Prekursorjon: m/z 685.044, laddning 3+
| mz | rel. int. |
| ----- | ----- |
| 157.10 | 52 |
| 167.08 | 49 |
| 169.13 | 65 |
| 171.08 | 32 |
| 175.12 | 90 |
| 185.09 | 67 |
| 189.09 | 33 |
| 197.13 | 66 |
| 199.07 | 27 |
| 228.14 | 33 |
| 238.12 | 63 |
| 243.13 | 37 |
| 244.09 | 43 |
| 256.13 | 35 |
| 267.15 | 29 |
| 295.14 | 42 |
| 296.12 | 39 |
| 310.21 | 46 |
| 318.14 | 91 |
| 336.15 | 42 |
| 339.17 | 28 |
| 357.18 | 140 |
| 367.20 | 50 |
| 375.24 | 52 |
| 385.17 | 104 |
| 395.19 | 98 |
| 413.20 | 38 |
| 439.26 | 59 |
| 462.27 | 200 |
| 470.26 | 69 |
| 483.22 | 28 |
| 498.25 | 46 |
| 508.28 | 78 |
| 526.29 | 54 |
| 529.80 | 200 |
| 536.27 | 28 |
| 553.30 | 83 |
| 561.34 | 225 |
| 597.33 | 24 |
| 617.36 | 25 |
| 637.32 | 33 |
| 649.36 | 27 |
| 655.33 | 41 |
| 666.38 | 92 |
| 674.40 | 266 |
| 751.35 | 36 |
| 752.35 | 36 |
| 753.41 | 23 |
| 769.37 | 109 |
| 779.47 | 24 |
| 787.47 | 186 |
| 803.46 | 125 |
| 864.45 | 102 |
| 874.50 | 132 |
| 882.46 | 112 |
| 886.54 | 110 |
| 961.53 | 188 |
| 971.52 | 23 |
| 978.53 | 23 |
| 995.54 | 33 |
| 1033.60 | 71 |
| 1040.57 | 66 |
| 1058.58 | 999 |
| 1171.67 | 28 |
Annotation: int SP-CO at 157.10, int SP-H2O at 167.08, int PV-CO at 169.13, y1 at 175.12, int SP at 185.09, a2 at 189.09, int PV at 197.13, b2-H2O at 199.07, int NL at 228.14, int PSA-H2O at 238.12, int IE at 243.13, int EN at 244.09, int PSA at 256.13, b3-H2O at 296.12, int PVI at 310.21, int IEN-H2O at 339.17, int IEN at 357.18, y3 at 375.24, int PSAE at 385.17, b4-H2O at 395.19, b4 at 413.20, int PVIE at 439.26, y4 at 462.27, int IENL at 470.26, int PSAEL at 498.25, b5-H2O at 508.28, b5 at 526.29, y10++ at 529.80, int PVIEN at 553.30, y5 at 561.34, int PSAELV at 597.33, b6-H2O at 637.32, b6 at 655.33, int PVIENL at 666.38, b7-NH3 at 752.35, b7 at 769.37, y7 at 803.46, b8-H2O at 864.45, y8 at 874.50, b8 at 882.46, y9 at 961.53, b9 at 995.54, y10-H2O at 1040.57, y10 at 1058.58, y11 at 1171.67
Sequences that fit:
1. ESPVIENLLPSAELVSSLR - 0.99
Elemental formula: C90H153N23O31 | Intensity explained: 79% | Protein: Halogenase (FRAAL4634, Q0RGW0) | Protein's organism: Frankia alni | Observed mass: 2052.110 Da | Residues whose order the peaks leave open: E1-V4, E13-L14, S17-L18

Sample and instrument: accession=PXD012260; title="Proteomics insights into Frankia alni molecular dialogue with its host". The sample was sourced from Frankia alni ACN14a. Sample details: strain: ACN14a. Digestion enzyme: trypsin. The instrument used was Q Exactive.